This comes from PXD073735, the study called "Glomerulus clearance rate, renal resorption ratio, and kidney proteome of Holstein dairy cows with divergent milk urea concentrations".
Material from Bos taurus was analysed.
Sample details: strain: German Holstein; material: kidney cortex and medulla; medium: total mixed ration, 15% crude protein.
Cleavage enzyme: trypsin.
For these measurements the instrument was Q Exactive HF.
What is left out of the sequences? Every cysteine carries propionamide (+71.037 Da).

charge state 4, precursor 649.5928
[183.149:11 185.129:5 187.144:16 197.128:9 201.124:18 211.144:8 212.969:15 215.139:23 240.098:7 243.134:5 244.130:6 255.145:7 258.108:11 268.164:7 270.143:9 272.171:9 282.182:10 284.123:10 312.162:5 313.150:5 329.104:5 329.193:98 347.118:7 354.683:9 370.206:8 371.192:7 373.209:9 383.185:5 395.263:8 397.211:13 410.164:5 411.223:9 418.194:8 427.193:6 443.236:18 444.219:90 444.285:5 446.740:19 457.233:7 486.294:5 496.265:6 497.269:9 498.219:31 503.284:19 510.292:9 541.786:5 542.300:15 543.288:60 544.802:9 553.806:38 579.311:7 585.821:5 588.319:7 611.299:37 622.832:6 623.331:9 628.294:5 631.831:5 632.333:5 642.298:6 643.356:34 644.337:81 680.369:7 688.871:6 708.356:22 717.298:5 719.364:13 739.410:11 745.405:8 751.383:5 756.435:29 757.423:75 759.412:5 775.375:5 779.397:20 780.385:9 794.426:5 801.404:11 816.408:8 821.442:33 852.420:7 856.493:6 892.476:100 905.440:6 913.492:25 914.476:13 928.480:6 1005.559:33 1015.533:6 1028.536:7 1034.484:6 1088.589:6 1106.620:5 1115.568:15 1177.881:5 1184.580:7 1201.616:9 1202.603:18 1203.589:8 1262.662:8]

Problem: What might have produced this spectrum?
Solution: IPADVDPLAITSSLSSDGVLTVN[Deamidated]GPR (prob. 0.98)

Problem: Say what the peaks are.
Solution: a2 (183.149), internal LA (185.129), internal IT-CO (187.144), internal IT-H2O (197.128), internal SL (201.124), b2 (211.144), internal IT (215.139), y2-NH3 (255.145), y2 (272.171), b3 (282.182), internal PAD (284.123), y3 (329.193), internal SSDG (347.118), y7-H2O^2+ (370.206), internal AITS (373.209), internal PLAI (395.263), b4 (397.211), y4-NH3 (427.193), y4 (444.219), internal PADVD (498.219), y5 (543.288), b6 (611.299), y6 (644.337), b7 (708.356), y7-H2O (739.410), y7 (757.423), b8 (821.442), y8 (856.493), b9 (892.476), b10 (1005.559), y10 (1028.536), b11-H2O (1088.589), b11 (1106.620), y11 (1115.568), y12-H2O (1184.580), y12 (1202.603), b13-H2O (1262.662)

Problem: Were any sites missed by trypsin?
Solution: None present.

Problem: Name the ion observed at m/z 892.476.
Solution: The signal at m/z 892.476 corresponds to b9, namely the first 9 residues (IPADVDPLA), charge 1+.

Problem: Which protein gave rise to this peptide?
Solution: Alpha-crystallin B chain (CRYAB, P02510), residues 124 to 149.

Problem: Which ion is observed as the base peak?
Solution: m/z 892.476 is labelled b9, which refers to the first 9 residues (IPADVDPLA), charge 1+.